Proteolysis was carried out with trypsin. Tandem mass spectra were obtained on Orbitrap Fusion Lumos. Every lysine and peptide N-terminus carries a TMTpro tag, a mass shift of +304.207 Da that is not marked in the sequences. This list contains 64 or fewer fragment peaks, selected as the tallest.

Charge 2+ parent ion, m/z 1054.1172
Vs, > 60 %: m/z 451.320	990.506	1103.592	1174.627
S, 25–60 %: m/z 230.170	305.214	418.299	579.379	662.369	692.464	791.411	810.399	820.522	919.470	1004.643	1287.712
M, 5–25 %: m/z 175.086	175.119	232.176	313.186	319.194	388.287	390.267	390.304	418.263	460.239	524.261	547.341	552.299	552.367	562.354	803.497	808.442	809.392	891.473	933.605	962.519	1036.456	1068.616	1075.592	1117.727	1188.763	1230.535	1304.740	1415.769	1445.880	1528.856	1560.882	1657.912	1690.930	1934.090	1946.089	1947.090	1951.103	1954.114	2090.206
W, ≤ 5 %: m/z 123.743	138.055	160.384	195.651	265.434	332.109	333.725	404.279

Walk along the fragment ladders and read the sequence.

The precursor, m/z 1054.1172 with charge state 2+, has neutral mass 2106.220 Da.

y-ion ladder, read starting at the C-terminus, from H2O plus a proton (19.018):
y1 451.320: +432.302 = K(+304.21)
y2 579.379: +128.059 = Q
y3 692.464: +113.085 = L/I
y4 820.522: +128.058 = Q
y5 933.605: +113.083 = L/I
y6 1004.643: +71.038 = A
y7 1117.727: +113.084 = L/I
y8 1188.763: +71.036 = A
y 1560.882: +372.119 = a gap of unknown composition
Final y -> MH+: 546.35 = possibly E + L/I, after taking off the terminal +304.21 (order not shown)

The b ladder begins at 1.007 (a proton) and is read from the N-terminus:
b1 418.299: +417.292 = L/I with the terminal +304.21
b2 547.341: +129.042 = E
b3 662.369: +115.028 = D
b4 791.411: +129.042 = E
b5 919.470: +128.059 = Q
b6 990.506: +71.036 = A
b7 1103.592: +113.086 = L/I
b8 1174.627: +71.035 = A
b9 1287.712: +113.085 = L/I
b10 1415.769: +128.057 = Q
b11 1528.856: +113.087 = L/I
MH+ less water exceeds the last b ion by 560.36, corresponding to possibly K(+304.21) + Q (order not shown)

The peptide IEDEQALALQLQK is the match, with a theoretical mass of 2106.218 Da. The steps do not tell L from I, so the letters chosen there are not shown by the ladders.

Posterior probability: 0.99
Peaks accounted for: intact tag (305.214), int(QAL) (313.186), a1+ (390.304), b1+ (418.299), y1+ (451.320), b2+ (547.341), y2-NH3+ (562.354), y2+ (579.379), b3+ (662.369), y3+ (692.464), b4+ (791.411), y4-NH3+ (803.497), y4+ (820.522), a5+ (891.473), b5+ (919.470), y5+ (933.605), b6+ (990.506), y6+ (1004.643), a7+ (1075.592), b7+ (1103.592), y7+ (1117.727), b8+ (1174.627), y8+ (1188.763), b9+ (1287.712), b10+ (1415.769), b11+ (1528.856), y11+ (1560.882)